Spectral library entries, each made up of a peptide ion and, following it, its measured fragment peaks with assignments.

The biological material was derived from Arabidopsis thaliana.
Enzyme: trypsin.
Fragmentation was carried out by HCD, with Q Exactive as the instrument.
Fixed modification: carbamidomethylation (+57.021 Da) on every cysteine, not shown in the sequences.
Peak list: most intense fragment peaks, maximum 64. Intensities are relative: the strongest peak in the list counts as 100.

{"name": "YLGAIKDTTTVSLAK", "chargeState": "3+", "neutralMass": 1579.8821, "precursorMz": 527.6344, "mz_values": [110.072, 119.050, 120.081, 129.103, 129.112, 130.087, 136.076, 143.118, 147.113, 157.134, 171.113, 173.129, 175.120, 178.054, 197.128, 200.140, 201.124, 210.027, 215.139, 218.150, 242.151, 242.187, 244.129, 245.130, 246.127, 249.160, 249.186, 277.155, 331.237, 334.176, 353.157, 365.350, 365.390, 418.268, 485.274, 500.236, 517.337, 532.303, 586.324, 589.353, 607.227, 618.380, 643.872, 644.359, 646.340, 650.361, 652.874, 669.359, 682.341, 709.417, 719.433, 723.334, 771.392, 772.867, 820.472, 906.871, 917.494, 935.506, 956.509, 1063.596, 1111.490, 1329.793, 1387.556, 1442.019], "intensity_values": [3, 6, 7, 50, 3, 7, 100, 2, 14, 3, 4, 5, 3, 3, 2, 3, 4, 2, 2, 12, 11, 4, 2, 3, 2, 64, 3, 8, 5, 3, 2, 3, 3, 13, 5, 3, 5, 12, 3, 2, 3, 8, 3, 2, 4, 2, 21, 2, 2, 5, 5, 3, 3, 2, 9, 2, 6, 23, 2, 16, 2, 3, 2, 3], "ann": ["", "", "", "y1-H2O", "", "y1-NH3", "imm Y", "LG-CO internal", "y1", "", "LG internal", "", "", "", "", "y2-H2O", "y2-NH3", "", "", "y2", "LGA internal", "IK internal", "KD internal", "", "", "a2", "", "b2", "y3", "b3", "", "", "", "y4", "", "", "y5", "y10²⁺", "", "", "", "y6", "y13-H2O²⁺", "y13-NH3²⁺", "", "", "y13²⁺", "", "", "y14²⁺", "y7", "", "", "", "y8", "", "y9-H2O", "y9", "", "y10", "", "", "", ""]}
Match probability: 99%